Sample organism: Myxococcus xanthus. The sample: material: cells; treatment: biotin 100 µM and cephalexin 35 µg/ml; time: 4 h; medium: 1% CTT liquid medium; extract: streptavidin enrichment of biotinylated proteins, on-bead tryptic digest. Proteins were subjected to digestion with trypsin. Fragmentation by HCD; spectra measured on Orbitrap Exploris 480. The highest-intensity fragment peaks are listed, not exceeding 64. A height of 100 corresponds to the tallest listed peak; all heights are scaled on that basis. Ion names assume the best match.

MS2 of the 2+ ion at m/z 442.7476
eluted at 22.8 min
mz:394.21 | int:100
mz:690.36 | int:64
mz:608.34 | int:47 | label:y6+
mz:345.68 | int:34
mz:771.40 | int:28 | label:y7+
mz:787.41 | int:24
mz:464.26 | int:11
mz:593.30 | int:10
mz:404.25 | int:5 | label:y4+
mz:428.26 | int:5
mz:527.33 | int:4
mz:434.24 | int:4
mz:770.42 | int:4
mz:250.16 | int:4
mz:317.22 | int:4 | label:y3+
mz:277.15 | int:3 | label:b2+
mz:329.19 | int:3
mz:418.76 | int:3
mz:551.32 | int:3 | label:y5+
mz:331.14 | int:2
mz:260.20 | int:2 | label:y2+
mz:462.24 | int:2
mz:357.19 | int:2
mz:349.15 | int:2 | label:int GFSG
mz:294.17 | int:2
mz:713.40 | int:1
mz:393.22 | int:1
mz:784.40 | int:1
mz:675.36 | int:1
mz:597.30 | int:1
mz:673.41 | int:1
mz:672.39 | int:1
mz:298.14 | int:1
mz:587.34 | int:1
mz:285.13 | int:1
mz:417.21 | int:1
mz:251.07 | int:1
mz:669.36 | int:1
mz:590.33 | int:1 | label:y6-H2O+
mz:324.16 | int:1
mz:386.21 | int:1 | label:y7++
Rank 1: LYGFSGLK
Probability: 0.99
Formula: C43H65N9O11
Mass error: +0.3 ppm
Explained intensity: 24%
Bonds covered: 6 of 7
Observed mass: 883.481 Da
Order taken from the database: L7-K8
Further peaks fit a co-eluting peptide: LGWVVGPR (2+), giving y3+ 329.19, b3+ 357.19, y4+ 428.26, y5+ 527.33